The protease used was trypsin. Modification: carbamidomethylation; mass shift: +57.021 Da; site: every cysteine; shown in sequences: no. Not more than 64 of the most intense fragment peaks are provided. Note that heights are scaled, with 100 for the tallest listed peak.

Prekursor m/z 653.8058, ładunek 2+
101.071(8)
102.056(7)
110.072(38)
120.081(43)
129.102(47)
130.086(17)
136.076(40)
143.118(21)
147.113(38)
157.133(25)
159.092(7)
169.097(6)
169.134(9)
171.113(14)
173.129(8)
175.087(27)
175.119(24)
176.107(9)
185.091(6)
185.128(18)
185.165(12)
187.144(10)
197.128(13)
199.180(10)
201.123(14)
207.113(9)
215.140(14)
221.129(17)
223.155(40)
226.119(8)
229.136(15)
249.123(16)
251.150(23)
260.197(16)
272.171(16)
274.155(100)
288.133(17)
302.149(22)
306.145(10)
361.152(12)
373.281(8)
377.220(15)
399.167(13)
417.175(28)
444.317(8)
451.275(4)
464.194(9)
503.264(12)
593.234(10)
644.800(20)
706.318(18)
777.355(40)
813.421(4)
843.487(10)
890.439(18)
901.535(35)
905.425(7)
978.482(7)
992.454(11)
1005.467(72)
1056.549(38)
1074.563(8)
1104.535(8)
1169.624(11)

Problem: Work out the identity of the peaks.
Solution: 175.119 = y1+, 464.194 = y3+, 593.234 = y4+, 706.318 = y5+, 777.355 = y6+, 890.439 = y7+, 1005.467 = y8+, 1104.535 = y9+, 302.149 = b2+, 417.175 = b3+, 399.167 = b3-H2O+, 175.087 = a1+, 274.155 = a2+, 644.800 = precursor-H2O++, 102.056 = immonium E, 159.092 = immonium W

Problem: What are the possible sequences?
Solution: W[+15.9949]VDIALECER, highly likely, 90%

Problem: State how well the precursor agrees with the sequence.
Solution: The calculated m/z comes out at 653.8084, for an error of -4.0 ppm.

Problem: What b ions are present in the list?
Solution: b2 and b3.

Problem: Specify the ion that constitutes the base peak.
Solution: m/z 274.155 represents a2+, namely the first 2 residues (WV), charge 1+, minus CO.

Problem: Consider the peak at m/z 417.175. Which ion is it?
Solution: For m/z 417.175, the assignment is b3+: the first 3 residues (WVD), charge 1+.